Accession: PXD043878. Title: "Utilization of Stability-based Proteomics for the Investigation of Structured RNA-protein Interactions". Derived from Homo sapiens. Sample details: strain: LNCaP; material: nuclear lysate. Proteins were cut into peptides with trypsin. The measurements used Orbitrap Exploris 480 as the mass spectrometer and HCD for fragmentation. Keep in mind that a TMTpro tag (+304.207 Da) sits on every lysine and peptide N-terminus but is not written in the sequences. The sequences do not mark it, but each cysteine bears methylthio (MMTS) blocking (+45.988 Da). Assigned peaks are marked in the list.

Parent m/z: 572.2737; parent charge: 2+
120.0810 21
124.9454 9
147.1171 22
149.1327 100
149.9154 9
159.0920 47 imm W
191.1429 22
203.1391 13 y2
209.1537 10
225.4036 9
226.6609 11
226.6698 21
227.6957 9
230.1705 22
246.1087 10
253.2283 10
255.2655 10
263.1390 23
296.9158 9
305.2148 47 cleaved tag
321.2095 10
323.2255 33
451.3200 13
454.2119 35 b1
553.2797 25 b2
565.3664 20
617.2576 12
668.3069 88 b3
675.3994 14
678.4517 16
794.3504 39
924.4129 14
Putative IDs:
  CVDWSIA (prob. 0.90)
Modified residues: only the fixed ones | Elemental formula: C44[13C]7H79N9[15N]2O14S2 | Calculated mass: 1142.5425 Da | Precursor mass error: -8.4 ppm | Taxon: Homo sapiens | Observed mass: 1142.533 Da | Termini: one end was not made by the enzyme